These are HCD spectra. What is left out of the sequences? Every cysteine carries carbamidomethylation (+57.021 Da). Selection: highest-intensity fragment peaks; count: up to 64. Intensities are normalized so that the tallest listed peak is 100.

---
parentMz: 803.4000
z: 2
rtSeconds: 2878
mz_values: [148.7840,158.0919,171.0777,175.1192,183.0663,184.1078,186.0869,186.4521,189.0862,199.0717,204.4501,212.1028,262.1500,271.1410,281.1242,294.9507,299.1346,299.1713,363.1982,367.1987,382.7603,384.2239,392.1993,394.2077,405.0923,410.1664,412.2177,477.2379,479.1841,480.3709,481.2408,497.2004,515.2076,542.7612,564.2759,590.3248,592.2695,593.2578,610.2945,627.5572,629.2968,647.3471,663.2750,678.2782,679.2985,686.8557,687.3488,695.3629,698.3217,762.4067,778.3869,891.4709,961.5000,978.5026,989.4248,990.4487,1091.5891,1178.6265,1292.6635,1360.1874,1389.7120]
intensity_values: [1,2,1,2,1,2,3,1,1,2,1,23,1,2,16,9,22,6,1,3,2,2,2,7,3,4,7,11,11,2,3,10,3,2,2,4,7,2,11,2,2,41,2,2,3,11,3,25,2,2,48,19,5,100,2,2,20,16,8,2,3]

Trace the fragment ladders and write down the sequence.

The 2+ precursor ion, m/z 803.4000, has neutral mass 1604.785 Da.

The y series is read from the C-terminus and starts from water plus a proton (19.018):
y1 175.1192: +156.1014 = R
y2 262.1500: +87.0308 = S
y3 363.1982: +101.0482 = T
y4 477.2379: +114.0397 = N
y5 590.3248: +113.0869 = L/I
y6 647.3471: +57.0223 = G
y7 778.3869: +131.0398 = M
y8 891.4709: +113.0840 = L/I
y9 978.5026: +87.0317 = S
y10 1091.5891: +113.0865 = L/I
y11 1178.6265: +87.0374 = S
y12 1292.6635: +114.0370 = N
y13 1389.7120: +97.0485 = P
Between the last y ion and the whole peptide (MH+): 216.08 = a gap that could be D + T, or E + S

These singly charged ions give only part of the sequence: (216.08 Da)PNSLSLMGLNTSR. Read L as L or I.

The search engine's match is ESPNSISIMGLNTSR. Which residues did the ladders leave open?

Gap 216.08 -> ES (216.075)
Whole peptide: calculated 1604.783 Da, measured 1604.785.

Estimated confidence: secure
Peak labels: {"y1": 175.1192, "y2": 262.1500, "y3": 363.1982, "y4": 477.2379, "y5": 590.3248, "y6": 647.3471, "y7": 778.3869, "y8": 891.4709, "y9": 978.5026, "y10": 1091.5891, "y11": 1178.6265, "y12": 1292.6635, "y13": 1389.7120, "y13++": 695.3629, "b5": 515.2076, "y1-NH3": 158.0919, "y9-NH3++": 481.2408, "b2-H2O": 199.0717, "b4-H2O": 410.1664, "b5-H2O": 497.2004, "a2": 189.0862, "int. PN-CO": 184.1078, "int. PN": 212.1028, "int. SPN-H2O": 281.1242, "int. SPN": 299.1346, "int. PNSI": 412.2177}